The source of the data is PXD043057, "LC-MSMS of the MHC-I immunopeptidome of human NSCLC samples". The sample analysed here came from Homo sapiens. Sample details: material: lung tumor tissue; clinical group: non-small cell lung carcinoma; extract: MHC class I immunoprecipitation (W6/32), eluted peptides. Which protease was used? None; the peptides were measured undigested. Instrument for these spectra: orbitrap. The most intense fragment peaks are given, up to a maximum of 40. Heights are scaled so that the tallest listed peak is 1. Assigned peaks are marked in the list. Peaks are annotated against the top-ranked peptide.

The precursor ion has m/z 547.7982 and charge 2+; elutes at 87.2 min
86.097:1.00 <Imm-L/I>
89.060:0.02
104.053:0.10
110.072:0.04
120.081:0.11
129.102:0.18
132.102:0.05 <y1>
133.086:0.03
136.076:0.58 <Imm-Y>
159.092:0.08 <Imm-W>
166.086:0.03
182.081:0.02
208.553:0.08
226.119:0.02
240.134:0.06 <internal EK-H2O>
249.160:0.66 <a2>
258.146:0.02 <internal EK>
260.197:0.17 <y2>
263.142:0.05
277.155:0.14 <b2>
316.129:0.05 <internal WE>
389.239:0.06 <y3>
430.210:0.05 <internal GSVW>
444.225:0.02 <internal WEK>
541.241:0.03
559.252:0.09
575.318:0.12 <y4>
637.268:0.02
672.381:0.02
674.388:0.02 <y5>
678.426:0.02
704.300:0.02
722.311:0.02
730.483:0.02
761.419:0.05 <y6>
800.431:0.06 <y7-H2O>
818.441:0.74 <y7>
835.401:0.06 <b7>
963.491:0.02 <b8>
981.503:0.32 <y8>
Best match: IYGSVWEKL - firm, 99%
Mods: none | Theoretical neutral mass: 1093.5808 Da | Error: +1.0 ppm | Explained intensity: 83% | Bonds covered: 8 of 8 | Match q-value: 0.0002 | Species: Homo sapiens